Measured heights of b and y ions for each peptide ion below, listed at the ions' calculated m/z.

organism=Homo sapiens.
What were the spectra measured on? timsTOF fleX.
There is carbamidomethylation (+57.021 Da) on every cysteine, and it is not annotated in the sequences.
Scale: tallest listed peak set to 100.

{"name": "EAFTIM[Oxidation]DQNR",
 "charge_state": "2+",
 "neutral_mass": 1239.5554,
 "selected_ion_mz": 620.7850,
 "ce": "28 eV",
 "msms": [[417.220, 94, "y3"], [449.203, 90, "b4"], [679.283, 55, "y5"], [792.367, 32, "y6"], [893.415, 98, "y7"], [1040.483, 100, "y8"]]}

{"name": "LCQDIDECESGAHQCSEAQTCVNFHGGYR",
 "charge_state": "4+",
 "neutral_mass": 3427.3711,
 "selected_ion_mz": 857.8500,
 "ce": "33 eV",
 "msms": [[274.122, 100, "b2"], [517.208, 81, "b4"], [555.251, 85, "y9^2"], [630.292, 35, "b5"], [736.353, 79, "y6"], [813.360, 12, "y14^2"], [822.325, 88, "b14^2"], [850.395, 14, "y7"], [957.404, 93, "y16^2"], [1034.392, 58, "b8"], [1160.449, 68, "b20^2"], [1163.434, 100, "b9"]]}

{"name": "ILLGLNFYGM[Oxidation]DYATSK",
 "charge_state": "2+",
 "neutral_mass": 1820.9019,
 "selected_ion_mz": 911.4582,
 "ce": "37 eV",
 "msms": [[397.281, 72, "b4"], [406.230, 56, "y4"], [510.365, 64, "b5"], [624.408, 25, "b6"], [684.320, 100, "y6"], [771.476, 31, "b7"], [888.377, 11, "y8"], [1051.440, 11, "y9"], [1198.509, 41, "y10"], [1312.551, 35, "y11"]]}

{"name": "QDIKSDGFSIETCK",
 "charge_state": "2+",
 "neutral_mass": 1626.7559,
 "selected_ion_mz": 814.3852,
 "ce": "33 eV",
 "msms": [[357.177, 25, "b3"], [408.191, 100, "y3"], [537.234, 71, "y4"], [737.350, 46, "y6"], [884.418, 44, "y7"], [941.440, 23, "y8"], [1056.467, 14, "y9"], [1143.499, 36, "y10"], [1271.594, 64, "y11"]]}

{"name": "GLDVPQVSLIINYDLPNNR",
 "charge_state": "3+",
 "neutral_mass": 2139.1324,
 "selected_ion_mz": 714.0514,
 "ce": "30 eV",
 "msms": [[286.140, 84, "b3"], [307.174, 61, "y5^2"], [385.208, 60, "b4"], [403.205, 84, "y3"], [500.258, 76, "y4"], [610.320, 27, "b6"], [613.342, 94, "y5"], [709.388, 47, "b7"], [716.383, 100, "y12^2"], [728.369, 57, "y6"], [878.473, 61, "y15^2"], [891.432, 54, "y7"], [909.504, 55, "b9"], [1005.475, 11, "y8"], [1022.588, 27, "b10"], [1118.559, 48, "y9"], [1231.643, 9, "y10"], [1249.715, 51, "b12"]]}

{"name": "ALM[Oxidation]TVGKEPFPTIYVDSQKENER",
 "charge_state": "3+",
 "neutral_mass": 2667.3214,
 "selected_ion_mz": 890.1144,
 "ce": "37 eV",
 "msms": [[332.164, 10, "b3"], [552.768, 74, "y9^2"], [675.342, 24, "y5"], [717.396, 46, "b7"], [782.908, 24, "b14^2"], [889.955, 25, "b16^2"], [890.433, 100, "y7"], [976.473, 76, "y16^2"], [1005.460, 76, "y8"], [1069.032, 10, "y18^2"], [1126.069, 9, "b20^2"], [1169.090, 32, "y20^2"], [1242.607, 52, "y21^2"]]}